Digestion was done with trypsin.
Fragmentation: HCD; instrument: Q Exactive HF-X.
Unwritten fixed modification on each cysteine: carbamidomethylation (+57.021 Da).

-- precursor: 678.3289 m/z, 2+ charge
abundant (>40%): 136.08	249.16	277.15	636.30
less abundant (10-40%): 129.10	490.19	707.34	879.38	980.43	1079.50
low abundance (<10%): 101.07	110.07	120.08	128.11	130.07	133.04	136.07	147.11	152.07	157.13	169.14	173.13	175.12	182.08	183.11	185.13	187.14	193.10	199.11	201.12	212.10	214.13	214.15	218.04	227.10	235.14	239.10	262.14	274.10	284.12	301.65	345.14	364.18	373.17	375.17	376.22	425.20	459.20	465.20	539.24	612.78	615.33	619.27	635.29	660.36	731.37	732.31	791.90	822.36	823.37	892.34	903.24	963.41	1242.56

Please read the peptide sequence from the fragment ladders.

Given a precursor m/z of 678.3289 and a charge of 2+, the neutral mass equals 1354.643 Da.

y ladder, read from the C-terminal end, beginning with water plus a proton (19.018):
y1 147.11: +128.09 = K
y2 262.14: +115.03 = D
y3 425.20: +163.06 = Y
y4 539.24: +114.04 = N
y5 636.30: +97.06 = P
y6 707.34: +71.04 = A
y7 822.36: +115.02 = D
y8 879.38: +57.02 = G
y9 980.43: +101.05 = T
y10 1079.50: +99.07 = V
y11 1242.56: +163.06 = Y
How far from the last y ion to MH+? 113.09 = L/I

b ladder as read from the N-terminus, with a proton (1.007) as the base:
b2 277.15: +276.14 = a gap that may be L/I + Y (this step gives no order)
b3 376.22: +99.07 = V

Match: LYVTGDAPNYDK, calculated mass 1354.640 Da. The mass differences alone cannot distinguish L from I.

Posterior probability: 0.99
Assignments: 147.11 [y1]; 262.14 [y2]; 425.20 [y3]; 539.24 [y4]; 636.30 [y5]; 707.34 [y6]; 822.36 [y7]; 879.38 [y8]; 980.43 [y9]; 1079.50 [y10]; 1242.56 [y11]; 277.15 [b2]; 376.22 [b3]; 129.10 [y1-H2O]; 619.27 [y5-NH3]; 963.41 [y9-NH3]; 612.78 [y11-H2O 2+]; 249.16 [a2]; 173.13 [internal VT-CO]; 183.11 [internal VT-H2O]; 201.12 [internal VT]; 212.10 [internal PN]; 274.10 [internal TGD]; 284.12 [internal DAP]; 345.14 [internal TGDA]; 364.18 [internal YVT]; 373.17 [internal VTGD]; 375.17 [internal PNY]; 490.19 [internal PNYD]; 136.08 [imm Y]